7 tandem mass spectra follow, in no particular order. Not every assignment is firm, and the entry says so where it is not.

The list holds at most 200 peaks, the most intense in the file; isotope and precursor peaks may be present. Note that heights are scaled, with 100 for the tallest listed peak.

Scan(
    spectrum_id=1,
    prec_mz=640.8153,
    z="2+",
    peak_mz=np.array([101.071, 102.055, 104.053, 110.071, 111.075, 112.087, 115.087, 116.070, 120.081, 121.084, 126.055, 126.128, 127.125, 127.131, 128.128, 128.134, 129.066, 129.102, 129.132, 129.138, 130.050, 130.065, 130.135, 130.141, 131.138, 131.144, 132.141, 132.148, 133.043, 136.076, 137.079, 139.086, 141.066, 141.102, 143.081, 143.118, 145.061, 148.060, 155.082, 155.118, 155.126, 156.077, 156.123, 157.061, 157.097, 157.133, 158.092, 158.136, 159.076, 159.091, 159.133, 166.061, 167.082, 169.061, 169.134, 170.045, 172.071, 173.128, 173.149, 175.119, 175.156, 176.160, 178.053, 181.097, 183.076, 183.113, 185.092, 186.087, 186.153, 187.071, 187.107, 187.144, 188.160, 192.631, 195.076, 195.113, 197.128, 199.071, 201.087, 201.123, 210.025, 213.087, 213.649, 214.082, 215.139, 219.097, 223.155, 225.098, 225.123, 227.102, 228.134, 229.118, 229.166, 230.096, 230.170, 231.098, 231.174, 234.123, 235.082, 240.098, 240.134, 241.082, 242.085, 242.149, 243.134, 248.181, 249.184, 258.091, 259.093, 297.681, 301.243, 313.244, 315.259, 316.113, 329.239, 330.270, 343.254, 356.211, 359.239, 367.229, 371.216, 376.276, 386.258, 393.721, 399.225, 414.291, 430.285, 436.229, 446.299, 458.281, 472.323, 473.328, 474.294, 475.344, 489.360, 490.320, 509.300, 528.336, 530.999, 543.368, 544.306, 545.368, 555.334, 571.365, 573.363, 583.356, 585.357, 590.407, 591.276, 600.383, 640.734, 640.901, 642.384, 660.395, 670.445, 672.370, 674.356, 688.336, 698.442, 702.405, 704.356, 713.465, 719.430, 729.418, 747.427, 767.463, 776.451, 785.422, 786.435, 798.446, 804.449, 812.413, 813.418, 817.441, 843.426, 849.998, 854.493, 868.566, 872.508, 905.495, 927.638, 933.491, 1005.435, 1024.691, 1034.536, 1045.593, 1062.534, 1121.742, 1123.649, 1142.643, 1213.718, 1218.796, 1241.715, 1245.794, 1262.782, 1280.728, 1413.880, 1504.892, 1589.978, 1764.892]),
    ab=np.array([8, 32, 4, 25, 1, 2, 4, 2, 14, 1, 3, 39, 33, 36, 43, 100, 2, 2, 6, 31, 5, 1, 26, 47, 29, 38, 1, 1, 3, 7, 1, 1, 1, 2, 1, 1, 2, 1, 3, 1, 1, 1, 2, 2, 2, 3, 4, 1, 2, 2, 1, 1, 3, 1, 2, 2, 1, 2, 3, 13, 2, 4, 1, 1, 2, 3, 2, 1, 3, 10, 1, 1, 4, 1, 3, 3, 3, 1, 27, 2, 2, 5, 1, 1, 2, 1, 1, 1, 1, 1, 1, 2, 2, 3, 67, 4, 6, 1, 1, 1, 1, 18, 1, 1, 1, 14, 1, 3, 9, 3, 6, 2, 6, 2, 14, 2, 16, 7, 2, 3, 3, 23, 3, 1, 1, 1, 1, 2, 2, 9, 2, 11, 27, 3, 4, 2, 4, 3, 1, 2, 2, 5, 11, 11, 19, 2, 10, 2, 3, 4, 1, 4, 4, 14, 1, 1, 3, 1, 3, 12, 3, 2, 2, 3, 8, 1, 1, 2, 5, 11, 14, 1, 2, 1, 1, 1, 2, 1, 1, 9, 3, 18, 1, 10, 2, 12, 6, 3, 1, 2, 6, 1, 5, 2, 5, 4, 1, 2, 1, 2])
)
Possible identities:
- (+229.16)-LMVSSGEEEA, highly likely
Ion assignments:
E immonium	102.055
M immonium	104.053
tag reporter	126.128
tag reporter	127.125
tag reporter	127.131
tag reporter	128.128
tag reporter	128.134
tag reporter	129.132
tag reporter	129.138
tag reporter	130.135
tag reporter	130.141
tag reporter	131.138
tag reporter	131.144
tag reporter isotope	132.141
tag reporter isotope	132.148
y_2-18	201.087
y_2	219.097
tag ion	230.170
tag ion isotope	231.174
a_1	315.259
int. GEE	316.113
b_1	343.254
a_2	446.299
b_2	474.294
a_3	545.368
b_3	573.363
b_4	660.395
a_5	719.430
b_5-18	729.418
b_5	747.427
a_6	776.451
b_6-18	786.435
b_6	804.449
a_7	905.495
b_7	933.491
a_8	1034.536
b_8	1062.534

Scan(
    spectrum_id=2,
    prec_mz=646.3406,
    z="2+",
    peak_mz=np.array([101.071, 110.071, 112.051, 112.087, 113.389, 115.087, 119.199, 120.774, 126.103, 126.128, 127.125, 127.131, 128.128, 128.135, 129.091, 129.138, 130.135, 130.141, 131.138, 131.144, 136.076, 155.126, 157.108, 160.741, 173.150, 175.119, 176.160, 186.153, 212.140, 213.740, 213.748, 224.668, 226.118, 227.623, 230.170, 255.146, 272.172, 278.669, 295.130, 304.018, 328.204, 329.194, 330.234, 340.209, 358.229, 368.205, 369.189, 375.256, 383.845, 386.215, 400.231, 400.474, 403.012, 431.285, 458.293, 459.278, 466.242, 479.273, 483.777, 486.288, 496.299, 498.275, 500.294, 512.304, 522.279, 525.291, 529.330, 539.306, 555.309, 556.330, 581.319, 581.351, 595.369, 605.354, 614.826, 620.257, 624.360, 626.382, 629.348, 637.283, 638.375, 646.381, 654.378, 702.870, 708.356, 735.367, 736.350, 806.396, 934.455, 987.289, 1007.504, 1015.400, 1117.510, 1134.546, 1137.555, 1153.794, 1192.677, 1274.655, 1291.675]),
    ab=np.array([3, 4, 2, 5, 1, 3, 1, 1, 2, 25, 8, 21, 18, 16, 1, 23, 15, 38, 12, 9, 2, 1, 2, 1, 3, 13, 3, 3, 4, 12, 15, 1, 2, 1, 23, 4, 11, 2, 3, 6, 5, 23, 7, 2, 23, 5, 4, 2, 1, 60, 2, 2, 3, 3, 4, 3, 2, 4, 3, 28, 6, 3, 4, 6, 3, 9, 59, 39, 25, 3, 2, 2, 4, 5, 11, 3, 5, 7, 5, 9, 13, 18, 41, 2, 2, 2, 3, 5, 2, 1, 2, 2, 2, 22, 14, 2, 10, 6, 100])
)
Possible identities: no confident match

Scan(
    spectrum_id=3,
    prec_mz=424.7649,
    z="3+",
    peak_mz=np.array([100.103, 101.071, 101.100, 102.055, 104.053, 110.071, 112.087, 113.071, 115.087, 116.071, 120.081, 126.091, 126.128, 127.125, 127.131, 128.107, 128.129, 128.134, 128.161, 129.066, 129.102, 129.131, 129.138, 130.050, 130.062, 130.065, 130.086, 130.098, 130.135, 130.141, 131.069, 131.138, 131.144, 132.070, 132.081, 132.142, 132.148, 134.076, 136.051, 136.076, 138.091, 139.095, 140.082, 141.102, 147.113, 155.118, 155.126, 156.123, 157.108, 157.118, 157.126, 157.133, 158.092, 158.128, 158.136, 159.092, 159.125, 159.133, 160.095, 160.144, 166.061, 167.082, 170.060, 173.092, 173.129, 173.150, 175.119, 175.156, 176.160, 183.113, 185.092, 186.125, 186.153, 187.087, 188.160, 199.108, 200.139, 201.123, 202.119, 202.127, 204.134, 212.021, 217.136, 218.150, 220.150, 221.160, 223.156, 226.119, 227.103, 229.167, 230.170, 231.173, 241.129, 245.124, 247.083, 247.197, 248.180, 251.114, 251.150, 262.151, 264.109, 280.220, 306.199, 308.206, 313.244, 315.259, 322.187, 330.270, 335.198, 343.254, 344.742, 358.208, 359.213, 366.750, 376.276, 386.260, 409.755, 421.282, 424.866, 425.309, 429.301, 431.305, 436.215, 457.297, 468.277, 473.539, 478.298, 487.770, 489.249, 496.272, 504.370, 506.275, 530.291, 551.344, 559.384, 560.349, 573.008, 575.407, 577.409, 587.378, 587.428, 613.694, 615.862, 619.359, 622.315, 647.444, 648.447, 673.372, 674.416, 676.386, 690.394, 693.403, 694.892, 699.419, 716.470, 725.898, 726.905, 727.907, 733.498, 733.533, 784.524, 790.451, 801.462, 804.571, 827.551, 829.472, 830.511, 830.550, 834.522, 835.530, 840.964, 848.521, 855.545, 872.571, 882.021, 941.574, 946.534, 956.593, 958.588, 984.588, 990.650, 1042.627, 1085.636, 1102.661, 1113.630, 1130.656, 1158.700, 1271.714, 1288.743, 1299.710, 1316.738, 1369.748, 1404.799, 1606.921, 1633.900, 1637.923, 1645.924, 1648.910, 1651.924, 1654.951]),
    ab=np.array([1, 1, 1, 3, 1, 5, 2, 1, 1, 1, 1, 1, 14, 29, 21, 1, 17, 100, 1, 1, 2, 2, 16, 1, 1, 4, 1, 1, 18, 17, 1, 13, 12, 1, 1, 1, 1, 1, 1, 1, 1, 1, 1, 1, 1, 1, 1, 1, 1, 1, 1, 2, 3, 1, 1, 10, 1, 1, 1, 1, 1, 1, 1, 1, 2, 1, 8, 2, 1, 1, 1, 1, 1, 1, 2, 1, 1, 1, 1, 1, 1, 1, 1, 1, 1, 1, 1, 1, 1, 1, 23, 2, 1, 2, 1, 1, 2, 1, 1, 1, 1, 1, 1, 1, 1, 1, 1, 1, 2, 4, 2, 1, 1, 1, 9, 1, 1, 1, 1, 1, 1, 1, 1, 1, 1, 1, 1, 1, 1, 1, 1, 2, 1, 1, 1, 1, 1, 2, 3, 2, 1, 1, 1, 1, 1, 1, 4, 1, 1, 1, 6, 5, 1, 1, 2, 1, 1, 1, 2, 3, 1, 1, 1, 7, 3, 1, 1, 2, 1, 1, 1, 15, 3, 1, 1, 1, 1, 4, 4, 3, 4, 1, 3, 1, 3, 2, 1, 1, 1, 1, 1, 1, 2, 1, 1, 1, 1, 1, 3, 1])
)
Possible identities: no reliable match

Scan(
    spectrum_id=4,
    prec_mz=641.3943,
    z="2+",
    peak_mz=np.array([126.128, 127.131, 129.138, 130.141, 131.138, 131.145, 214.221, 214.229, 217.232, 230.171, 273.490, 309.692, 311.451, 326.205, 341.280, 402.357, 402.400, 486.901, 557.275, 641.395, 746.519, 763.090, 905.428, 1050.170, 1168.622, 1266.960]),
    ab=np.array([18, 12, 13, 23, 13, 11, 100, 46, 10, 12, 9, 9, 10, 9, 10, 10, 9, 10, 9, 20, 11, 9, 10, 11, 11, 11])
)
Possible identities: no reliable match

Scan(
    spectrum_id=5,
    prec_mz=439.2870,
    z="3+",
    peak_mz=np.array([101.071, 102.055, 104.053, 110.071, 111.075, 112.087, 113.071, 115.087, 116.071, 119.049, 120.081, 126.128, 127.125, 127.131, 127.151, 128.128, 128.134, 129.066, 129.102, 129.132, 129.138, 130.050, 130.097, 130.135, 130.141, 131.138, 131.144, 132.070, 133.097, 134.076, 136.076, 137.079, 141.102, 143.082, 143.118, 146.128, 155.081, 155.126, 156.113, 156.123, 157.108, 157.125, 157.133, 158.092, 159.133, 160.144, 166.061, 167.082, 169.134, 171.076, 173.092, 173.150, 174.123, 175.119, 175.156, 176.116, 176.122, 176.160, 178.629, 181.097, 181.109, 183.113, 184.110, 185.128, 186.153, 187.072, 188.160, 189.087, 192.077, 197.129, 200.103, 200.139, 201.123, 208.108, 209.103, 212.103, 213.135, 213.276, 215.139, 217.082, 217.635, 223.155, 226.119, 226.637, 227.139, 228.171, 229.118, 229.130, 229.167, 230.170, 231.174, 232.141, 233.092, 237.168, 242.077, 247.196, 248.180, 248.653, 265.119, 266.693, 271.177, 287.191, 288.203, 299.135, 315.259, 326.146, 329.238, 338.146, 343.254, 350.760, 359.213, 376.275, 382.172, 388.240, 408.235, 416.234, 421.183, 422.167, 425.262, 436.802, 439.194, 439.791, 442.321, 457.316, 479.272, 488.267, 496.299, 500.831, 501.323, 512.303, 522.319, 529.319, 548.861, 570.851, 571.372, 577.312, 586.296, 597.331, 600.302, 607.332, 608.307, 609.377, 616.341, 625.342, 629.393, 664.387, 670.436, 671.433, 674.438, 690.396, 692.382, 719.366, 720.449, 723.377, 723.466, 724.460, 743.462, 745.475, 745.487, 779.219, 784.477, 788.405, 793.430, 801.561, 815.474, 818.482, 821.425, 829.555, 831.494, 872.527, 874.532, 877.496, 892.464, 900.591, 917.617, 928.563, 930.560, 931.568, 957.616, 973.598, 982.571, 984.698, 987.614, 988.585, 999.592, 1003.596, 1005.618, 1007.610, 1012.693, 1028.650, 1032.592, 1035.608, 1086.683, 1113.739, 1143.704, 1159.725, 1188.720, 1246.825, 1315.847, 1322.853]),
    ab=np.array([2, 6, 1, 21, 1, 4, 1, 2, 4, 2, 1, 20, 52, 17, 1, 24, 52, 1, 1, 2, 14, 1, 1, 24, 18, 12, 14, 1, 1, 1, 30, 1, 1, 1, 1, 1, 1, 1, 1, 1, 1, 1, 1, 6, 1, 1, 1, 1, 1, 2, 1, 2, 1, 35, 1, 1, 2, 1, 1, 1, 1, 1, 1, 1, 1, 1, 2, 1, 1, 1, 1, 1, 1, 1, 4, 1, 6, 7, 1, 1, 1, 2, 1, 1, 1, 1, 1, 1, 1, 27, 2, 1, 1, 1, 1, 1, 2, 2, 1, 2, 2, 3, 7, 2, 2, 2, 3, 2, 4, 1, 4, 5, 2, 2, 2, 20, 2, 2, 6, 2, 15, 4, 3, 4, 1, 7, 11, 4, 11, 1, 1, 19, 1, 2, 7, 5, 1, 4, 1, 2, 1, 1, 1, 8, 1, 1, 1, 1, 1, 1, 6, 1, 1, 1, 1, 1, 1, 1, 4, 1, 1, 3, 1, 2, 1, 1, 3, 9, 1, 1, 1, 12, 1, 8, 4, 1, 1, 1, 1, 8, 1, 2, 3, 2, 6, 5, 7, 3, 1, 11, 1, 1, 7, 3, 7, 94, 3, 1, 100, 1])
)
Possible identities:
- (+229.16)-LK(+229.16)EAQLR, more likely than not
Ion assignments:
Q immonium	101.071
E immonium	102.055
R-17 immonium	112.087
tag reporter	126.128
tag reporter	127.125
tag reporter	127.131
tag reporter	128.128
tag reporter	128.134
tag reporter	129.132
tag reporter	129.138
tag reporter	130.135
tag reporter	130.141
tag reporter	131.138
tag reporter	131.144
y_1-18	157.108
y_1-17	158.092
y_1	175.119
y_1 isotope	176.122
tag ion	230.170
tag ion isotope	231.174
y_2-17	271.177
y_2	288.203
a_1	315.259
b_1	343.254
b_2(2+)	350.760
b_6(2+)	571.372
y_5	616.341
a_3	801.561
b_3	829.555
b_4	900.591
y_6	973.598
b_5	1028.650
precursor	1315.847

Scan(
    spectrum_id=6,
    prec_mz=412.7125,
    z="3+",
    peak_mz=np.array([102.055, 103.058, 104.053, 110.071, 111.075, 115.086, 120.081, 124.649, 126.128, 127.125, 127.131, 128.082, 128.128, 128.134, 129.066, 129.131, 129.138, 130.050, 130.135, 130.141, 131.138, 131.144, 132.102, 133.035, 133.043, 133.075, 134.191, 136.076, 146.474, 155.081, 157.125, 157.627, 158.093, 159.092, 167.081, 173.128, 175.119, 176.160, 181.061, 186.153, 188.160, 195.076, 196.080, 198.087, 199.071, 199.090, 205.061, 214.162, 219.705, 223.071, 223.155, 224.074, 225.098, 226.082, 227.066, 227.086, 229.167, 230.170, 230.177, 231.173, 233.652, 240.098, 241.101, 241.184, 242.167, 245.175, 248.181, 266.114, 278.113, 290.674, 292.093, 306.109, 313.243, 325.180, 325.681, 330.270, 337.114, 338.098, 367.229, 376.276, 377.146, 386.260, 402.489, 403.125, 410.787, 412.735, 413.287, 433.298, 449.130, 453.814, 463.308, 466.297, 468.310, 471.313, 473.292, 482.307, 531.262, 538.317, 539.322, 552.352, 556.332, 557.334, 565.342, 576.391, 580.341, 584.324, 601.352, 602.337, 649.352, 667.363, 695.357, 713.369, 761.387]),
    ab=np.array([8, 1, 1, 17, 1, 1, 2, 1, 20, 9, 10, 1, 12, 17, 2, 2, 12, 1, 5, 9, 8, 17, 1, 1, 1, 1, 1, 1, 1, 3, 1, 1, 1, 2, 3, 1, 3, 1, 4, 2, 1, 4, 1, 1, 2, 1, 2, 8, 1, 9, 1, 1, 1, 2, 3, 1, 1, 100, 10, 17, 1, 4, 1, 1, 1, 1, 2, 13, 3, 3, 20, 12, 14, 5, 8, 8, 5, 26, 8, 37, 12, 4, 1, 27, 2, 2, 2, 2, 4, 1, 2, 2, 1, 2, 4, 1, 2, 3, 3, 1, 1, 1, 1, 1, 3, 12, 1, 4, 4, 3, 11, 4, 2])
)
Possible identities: no confident match

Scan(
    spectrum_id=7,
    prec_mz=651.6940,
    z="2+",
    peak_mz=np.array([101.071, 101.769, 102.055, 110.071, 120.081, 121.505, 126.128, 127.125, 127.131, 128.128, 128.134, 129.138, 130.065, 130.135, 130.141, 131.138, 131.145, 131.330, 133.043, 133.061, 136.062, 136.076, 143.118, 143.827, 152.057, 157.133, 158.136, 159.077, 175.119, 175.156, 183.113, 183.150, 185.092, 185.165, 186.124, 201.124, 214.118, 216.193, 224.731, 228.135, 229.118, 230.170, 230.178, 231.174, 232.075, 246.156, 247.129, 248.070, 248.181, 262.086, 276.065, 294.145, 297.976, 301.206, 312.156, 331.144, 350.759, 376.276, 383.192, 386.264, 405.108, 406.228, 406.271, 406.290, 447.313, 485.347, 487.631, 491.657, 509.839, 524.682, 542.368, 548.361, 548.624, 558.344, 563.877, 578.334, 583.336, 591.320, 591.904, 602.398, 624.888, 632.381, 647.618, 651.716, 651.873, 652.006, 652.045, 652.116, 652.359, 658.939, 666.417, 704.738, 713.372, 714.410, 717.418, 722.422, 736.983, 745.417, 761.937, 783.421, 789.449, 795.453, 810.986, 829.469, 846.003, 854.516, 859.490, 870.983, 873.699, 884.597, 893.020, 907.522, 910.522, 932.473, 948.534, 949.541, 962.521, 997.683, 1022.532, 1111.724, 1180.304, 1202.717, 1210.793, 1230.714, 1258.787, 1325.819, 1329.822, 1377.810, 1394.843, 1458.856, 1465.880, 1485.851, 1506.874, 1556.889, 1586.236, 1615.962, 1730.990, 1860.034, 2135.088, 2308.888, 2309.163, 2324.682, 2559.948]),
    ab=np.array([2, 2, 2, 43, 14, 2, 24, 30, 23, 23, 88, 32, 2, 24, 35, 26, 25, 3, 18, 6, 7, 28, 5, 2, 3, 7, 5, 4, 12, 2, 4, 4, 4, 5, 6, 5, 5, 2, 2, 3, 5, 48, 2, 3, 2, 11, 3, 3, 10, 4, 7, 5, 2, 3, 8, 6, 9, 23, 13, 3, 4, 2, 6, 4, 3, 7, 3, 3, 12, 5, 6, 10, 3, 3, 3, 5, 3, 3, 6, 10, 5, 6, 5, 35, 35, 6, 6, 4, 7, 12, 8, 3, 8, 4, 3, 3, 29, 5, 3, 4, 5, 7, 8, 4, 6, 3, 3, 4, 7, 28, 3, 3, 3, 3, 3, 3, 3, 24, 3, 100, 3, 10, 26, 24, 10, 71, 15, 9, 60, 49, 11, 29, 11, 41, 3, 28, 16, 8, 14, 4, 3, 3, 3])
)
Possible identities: unidentified

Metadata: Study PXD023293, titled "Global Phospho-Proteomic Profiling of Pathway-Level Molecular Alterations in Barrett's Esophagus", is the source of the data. Sample origin: Homo sapiens. Digestion: trypsin. Instrument of acquisition: Q Exactive HF-X. The software merged each recognised isotope cluster into one peak at charge 1.